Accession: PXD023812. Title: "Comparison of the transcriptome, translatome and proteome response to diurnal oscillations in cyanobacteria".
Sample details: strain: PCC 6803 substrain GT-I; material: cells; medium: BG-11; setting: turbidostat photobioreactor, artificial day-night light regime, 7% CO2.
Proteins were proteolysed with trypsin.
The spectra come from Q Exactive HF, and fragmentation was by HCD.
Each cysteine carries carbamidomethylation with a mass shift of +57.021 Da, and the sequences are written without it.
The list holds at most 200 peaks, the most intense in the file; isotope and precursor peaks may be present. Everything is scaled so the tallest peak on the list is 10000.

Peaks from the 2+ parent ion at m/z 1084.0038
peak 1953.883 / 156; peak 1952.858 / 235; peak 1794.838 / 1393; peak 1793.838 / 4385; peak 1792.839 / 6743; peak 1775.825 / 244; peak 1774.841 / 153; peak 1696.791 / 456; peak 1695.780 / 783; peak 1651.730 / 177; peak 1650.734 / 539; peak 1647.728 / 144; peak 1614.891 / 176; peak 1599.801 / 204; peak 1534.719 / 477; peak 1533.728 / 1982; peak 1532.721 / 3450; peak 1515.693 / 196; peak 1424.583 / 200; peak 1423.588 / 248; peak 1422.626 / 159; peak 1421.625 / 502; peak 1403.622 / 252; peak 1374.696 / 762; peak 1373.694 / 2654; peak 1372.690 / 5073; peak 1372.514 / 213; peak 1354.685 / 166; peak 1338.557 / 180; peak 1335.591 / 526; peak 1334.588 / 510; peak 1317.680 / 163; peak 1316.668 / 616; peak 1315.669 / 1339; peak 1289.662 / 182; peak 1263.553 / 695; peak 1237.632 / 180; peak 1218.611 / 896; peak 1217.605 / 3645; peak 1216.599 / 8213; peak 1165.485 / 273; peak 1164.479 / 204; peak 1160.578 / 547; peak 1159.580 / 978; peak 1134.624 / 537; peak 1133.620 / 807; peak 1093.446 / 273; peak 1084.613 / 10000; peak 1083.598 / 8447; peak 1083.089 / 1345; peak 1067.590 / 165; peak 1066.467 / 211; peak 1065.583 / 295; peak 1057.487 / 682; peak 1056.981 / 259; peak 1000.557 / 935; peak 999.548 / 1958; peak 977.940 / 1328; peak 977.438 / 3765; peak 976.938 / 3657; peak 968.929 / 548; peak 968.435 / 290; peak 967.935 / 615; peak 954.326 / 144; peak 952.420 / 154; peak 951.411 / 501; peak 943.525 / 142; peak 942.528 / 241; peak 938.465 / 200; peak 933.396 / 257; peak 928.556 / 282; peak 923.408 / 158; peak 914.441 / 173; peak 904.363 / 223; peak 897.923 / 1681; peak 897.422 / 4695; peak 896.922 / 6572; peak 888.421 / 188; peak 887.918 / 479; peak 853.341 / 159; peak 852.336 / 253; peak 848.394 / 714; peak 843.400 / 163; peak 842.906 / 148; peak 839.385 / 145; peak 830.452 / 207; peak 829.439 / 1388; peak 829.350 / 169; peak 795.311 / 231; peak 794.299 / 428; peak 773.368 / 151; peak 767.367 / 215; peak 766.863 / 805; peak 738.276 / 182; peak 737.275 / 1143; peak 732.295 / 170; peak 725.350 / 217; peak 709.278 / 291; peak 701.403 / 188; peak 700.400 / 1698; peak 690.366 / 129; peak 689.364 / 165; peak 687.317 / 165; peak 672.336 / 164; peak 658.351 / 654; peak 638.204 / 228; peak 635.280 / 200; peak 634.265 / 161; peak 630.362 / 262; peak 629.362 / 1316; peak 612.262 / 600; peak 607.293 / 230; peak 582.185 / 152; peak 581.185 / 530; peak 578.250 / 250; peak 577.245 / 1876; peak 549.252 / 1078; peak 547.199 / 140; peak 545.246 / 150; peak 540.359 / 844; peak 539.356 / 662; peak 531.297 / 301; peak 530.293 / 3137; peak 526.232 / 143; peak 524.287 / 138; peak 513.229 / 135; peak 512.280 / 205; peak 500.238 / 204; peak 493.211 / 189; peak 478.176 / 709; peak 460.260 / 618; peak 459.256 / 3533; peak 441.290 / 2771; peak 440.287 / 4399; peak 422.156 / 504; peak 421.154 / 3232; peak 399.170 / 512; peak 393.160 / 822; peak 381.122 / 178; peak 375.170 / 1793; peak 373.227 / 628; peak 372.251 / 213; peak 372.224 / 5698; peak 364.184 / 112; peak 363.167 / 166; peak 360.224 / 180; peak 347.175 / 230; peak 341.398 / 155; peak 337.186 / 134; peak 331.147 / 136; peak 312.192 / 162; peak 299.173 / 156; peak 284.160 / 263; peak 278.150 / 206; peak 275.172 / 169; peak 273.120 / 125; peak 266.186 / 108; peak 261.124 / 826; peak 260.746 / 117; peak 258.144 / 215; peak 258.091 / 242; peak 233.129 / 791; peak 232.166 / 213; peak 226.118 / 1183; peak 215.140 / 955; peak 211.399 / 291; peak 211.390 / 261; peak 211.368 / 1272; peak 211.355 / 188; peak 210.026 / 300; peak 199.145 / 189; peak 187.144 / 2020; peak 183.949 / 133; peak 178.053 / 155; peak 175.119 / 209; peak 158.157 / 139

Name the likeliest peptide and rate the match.
TLCPYCGVGCGLEAVASPQK, very strong, 99%

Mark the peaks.
a2: 187.144
b2: 215.140
internal-PQ: 226.118
internal-PY-CO: 233.129
internal-CP: 258.091
y2-NH3: 258.144
internal-PY: 261.124
y2: 275.172
a3: 347.175
y3: 372.224
y3+i: 373.227
b3: 375.170
internal-YCG: 381.122
internal-CPY: 421.154
internal-CPY+i: 422.156
y4: 459.256
y4+i: 460.260
internal-PYCG: 478.176
y5-H2O: 512.280
y5: 530.293
y5+i: 531.297
internal-PYCGV: 577.245
internal-PYCGV+i: 578.250
internal-CPYC: 581.185
internal-CPYC+i: 582.185
a5: 607.293
y6: 629.362
y6+i: 630.362
internal-PYCGVG: 634.265
b5: 635.280
y7: 700.400
y7+i: 701.403
y15²⁺: 766.863
y15²⁺+i: 767.367
y8: 829.439
y16-H2O²⁺: 839.385
y16²⁺: 848.394
b7: 852.336
b7+i: 853.341
y17-H2O²⁺: 887.918
y17-H2O²⁺+i: 888.421
y17²⁺: 896.922
y17²⁺+i: 897.422
y17²⁺+2i: 897.923
a8: 923.408
b8-H2O: 933.396
y9: 942.528
y9+i: 943.525
b8: 951.411
b8+i: 952.420
y18-H2O²⁺: 967.935
y18-H2O²⁺+i: 968.435
y18-H2O²⁺+2i: 968.929
y18²⁺: 976.938
y18²⁺+i: 977.438
y18²⁺+2i: 977.940
y10: 999.548
y10+i: 1000.557
y11: 1159.580
y11+i: 1160.578
y12: 1216.599
y12+i: 1217.605
y12+2i: 1218.611
y13: 1315.669
y13+i: 1316.668
y13+2i: 1317.680
b12: 1338.557
y14-H2O: 1354.685
y14: 1372.690
y14+i: 1373.694
y14+2i: 1374.696
y15-NH3: 1515.693
y15: 1532.721
y15+i: 1533.728
y15+2i: 1534.719
y16: 1695.780
y16+i: 1696.791
y17-H2O: 1774.841
y17-NH3: 1775.825
y17: 1792.839
y17+i: 1793.838
y17+2i: 1794.838
y18: 1952.858